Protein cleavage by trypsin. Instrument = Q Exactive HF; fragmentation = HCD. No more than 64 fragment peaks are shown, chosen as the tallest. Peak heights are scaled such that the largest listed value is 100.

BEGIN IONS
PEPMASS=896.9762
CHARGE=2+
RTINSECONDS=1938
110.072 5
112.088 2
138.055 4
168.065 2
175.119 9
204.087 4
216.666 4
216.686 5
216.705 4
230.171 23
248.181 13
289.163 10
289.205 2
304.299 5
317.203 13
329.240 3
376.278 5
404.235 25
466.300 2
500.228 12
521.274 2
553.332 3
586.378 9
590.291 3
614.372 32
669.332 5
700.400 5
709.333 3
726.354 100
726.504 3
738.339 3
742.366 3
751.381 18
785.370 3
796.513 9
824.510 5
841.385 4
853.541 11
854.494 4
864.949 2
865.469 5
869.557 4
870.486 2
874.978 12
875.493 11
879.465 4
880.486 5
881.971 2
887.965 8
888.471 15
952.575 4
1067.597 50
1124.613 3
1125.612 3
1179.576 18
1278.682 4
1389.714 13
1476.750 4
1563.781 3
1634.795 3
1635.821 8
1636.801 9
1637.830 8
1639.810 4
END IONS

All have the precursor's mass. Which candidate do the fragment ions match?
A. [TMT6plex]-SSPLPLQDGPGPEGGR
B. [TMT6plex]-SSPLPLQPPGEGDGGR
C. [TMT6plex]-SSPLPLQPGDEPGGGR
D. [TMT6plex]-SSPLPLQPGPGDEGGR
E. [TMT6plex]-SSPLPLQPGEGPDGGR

Option A, [TMT6plex]-SSPLPLQDGPGPEGGR.

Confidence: 99%
Annotation:
112.09 → R-NH3 immonium
175.12 → y1
230.17 → whole tag
289.16 → y3
289.21 → a1
317.20 → b1
404.24 → b2
586.38 → a4
590.29 → y12++
614.37 → b4
669.33 → y7
709.33 → y8-NH3
726.35 → y8
796.51 → a6
824.51 → b6
841.39 → y9
887.97 → p-H2O++
888.47 → p-NH3++
952.58 → b7
1067.60 → b8
1124.61 → b9
1125.61 → b9 isotope
1179.58 → y12
1278.68 → b11
1389.71 → y14
1476.75 → y15